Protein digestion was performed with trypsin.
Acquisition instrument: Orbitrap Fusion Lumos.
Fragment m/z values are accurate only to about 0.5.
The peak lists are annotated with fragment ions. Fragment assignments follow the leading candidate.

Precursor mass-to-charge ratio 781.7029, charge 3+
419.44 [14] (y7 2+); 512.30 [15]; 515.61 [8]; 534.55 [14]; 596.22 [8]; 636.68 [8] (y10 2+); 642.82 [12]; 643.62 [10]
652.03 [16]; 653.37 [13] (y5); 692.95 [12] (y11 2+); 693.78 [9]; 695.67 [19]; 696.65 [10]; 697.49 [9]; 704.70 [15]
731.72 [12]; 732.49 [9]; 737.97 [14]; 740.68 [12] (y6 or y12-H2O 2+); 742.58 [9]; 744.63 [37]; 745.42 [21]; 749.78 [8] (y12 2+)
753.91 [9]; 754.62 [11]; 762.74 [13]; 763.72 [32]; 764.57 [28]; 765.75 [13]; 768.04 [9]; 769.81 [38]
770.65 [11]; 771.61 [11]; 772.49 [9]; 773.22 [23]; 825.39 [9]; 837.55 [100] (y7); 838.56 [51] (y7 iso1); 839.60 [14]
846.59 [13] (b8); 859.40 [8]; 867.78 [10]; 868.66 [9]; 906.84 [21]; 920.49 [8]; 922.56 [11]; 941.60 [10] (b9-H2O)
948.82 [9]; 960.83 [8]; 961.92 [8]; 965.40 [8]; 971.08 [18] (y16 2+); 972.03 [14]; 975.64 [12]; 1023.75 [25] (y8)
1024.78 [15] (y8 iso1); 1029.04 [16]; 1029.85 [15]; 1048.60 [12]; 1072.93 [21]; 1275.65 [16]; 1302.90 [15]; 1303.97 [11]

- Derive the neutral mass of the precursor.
  2342.087 Da. Working: subtract the proton mass 1.00728 from the m/z, then multiply by 3.

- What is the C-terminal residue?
  Arginine, R.

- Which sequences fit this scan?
  [Acetyl]-ASSDQDVTLLTFWPSPFSM[Oxidation]R [0.99]

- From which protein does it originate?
  glutathione transferase (SELMODRAFT_181710, D8SQ14), residues 2 to 21.

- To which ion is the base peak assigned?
  The ion observed at m/z 837.55 is y7. It represents the last 7 residues (PSPFSMR), charge 1+.

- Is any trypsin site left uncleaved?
  The peptide contains none.

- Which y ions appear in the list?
  y5, y7, y8, y10, y11, y12 and y16.